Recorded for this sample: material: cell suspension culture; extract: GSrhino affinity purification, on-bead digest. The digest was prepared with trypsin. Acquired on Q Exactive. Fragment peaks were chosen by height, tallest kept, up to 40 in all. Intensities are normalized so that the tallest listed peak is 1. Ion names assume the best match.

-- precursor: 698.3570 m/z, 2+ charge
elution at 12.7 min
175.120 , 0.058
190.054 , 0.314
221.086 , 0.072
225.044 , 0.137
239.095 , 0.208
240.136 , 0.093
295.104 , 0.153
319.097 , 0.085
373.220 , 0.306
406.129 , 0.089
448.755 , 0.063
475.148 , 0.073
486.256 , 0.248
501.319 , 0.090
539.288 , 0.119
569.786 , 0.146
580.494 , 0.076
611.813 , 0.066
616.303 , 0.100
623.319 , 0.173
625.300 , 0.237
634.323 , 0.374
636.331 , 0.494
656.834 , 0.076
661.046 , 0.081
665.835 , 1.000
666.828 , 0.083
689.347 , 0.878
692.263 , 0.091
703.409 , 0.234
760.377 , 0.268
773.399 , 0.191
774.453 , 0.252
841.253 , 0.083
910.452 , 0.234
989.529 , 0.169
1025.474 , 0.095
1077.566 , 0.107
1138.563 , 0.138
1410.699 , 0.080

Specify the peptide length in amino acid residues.
The peptide is 12 residues long.

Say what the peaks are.
539.288 [y5]; 636.331 [y6]; 773.399 [y7]; 910.452 [y8]; 1025.474 [y9]; 1138.563 [y10]; 569.786 [y10++]; 486.256 [b4]; 623.319 [b5]; 760.377 [b6]; 625.300 [b11++]; 240.136 [b2-H2O]; 616.303 [b11-H2O++]; 689.347 [precursor-H2O++]

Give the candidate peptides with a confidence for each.
KEIDHHPTSGFK
Match confidence: near certain

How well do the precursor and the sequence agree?
The calculated m/z comes out at 698.3544, for an error of +3.7 ppm.

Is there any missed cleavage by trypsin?
After K1; 1 in total.

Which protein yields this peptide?
Pumilio homolog 23 (APUM23, Q9C552), residues 682 to 693; number of other genes with the same peptide: 4.